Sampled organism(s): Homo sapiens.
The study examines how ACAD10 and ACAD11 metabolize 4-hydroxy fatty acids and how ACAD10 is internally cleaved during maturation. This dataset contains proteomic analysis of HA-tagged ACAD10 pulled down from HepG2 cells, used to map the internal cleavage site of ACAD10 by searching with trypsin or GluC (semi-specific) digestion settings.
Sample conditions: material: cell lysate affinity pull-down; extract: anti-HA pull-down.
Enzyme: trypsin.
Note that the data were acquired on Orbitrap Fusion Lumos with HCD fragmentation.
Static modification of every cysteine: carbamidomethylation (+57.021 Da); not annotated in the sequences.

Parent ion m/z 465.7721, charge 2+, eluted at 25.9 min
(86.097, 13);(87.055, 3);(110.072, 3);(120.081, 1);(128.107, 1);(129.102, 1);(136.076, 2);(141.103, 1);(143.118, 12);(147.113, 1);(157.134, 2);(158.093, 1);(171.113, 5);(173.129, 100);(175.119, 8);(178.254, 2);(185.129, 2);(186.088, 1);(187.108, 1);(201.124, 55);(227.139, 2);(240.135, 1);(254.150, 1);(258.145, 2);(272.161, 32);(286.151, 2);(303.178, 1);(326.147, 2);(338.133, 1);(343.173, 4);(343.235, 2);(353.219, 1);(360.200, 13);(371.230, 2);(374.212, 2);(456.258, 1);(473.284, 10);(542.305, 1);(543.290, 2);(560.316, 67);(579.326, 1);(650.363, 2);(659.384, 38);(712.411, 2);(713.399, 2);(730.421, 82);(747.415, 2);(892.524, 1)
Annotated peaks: 175.119: y_1; 303.178: y_2; 360.200: y_3; 473.284: y_4; 560.316: y_5; 659.384: y_6; 730.421: y_7; 201.124: b_2; 272.161: b_3; 371.230: b_4; 158.093: y_1-NH3; 286.151: y_2-NH3; 343.173: y_3-NH3; 456.258: y_4-NH3; 542.305: y_5-H2O; 543.290: y_5-NH3; 712.411: y_7-H2O; 713.399: y_7-NH3; 254.150: b_3-H2O; 353.219: b_4-H2O; 173.129: a_2; 343.235: a_4; 143.118: internal-AV-CO; 157.134: internal-LA-CO; 171.113: internal-AV; 185.129: internal-LA; 186.088: internal-GQ; 187.108: internal-VS; 240.135: internal-AVS-H2O; 258.145: internal-AVS; 86.097: imm(L/I)
Assignment: SLAVSLGQR (99%)
Formula: C39H71N13O13
Precursor mass error: +0.2 ppm
Explained intensity: 94%
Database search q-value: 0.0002
Termini: one end was not made by the enzyme
Residues the ladder does not order: S1-L2